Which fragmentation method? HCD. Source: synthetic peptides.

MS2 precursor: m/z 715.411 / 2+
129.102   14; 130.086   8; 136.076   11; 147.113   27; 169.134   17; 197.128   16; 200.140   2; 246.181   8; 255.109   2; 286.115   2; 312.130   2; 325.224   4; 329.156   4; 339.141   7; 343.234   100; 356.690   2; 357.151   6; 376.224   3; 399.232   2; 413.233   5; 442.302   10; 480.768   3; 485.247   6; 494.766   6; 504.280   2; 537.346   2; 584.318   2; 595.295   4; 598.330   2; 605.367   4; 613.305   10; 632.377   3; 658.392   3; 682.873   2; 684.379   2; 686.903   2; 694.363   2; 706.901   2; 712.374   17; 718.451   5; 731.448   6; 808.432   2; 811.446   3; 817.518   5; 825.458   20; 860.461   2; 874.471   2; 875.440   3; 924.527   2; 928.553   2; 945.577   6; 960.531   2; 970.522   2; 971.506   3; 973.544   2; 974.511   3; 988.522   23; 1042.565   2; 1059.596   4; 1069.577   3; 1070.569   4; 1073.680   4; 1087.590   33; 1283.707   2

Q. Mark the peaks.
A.
* 147.113 = y1 +K
* 246.181 = y2 +V
* 343.234 = y3 +P
* 442.302 = y4 +V
* 605.367 = y5 +Y
* 718.451 = y6 +L
* 817.518 = y7 +V
* 945.577 = y8 +Q
* 1073.680 = y9 +K
* 658.392 = y13++
* 686.903 = y14++ +G
* 286.115 = b5
* 357.151 = b6 +A
* 485.247 = b7 +K
* 613.305 = b8 +Q
* 712.374 = b9 +V
* 356.690 = b9++
* 825.458 = b10 +L
* 413.233 = b10++
* 988.522 = b11 +Y
* 494.766 = b11++
* 1087.590 = b12 +V
* 1283.707 = b14 +PV
* 129.102 = y1-H2O
* 130.086 = y1-NH3
* 325.224 = y3-H2O
* 928.553 = y8-NH3
* 339.141 = b6-H2O
* 595.295 = b8-H2O
* 694.363 = b9-H2O
* 808.432 = b10-NH3
* 1069.577 = b12-H2O
* 1070.569 = b12-NH3
* 329.156 = a6
* 684.379 = a9
* 960.531 = a11
* 1059.596 = a12
* 706.901 = precursor-NH3++
* 169.134 = int. VP-CO
* 197.128 = int. VP
* 200.140 = int. AK
* 376.224 = int. VLY
* 504.280 = int. QVLY
* 136.076 = immonium Y

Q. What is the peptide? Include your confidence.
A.
1) GGGGGAKQVLYVPVK (0.99)

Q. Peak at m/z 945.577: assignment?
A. The annotation at m/z 945.577 is y8, which stands for the last 8 residues (QVLYVPVK), charge 1+.

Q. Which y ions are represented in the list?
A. y1, y2, y3, y4, y5, y6, y7, y8, y9, y13 and y14.

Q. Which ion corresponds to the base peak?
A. You are looking at y3 at m/z 343.234, which corresponds to the last 3 residues (PVK), charge 1+.

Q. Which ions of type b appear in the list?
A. b5, b6, b7, b8, b9, b10, b11, b12 and b14.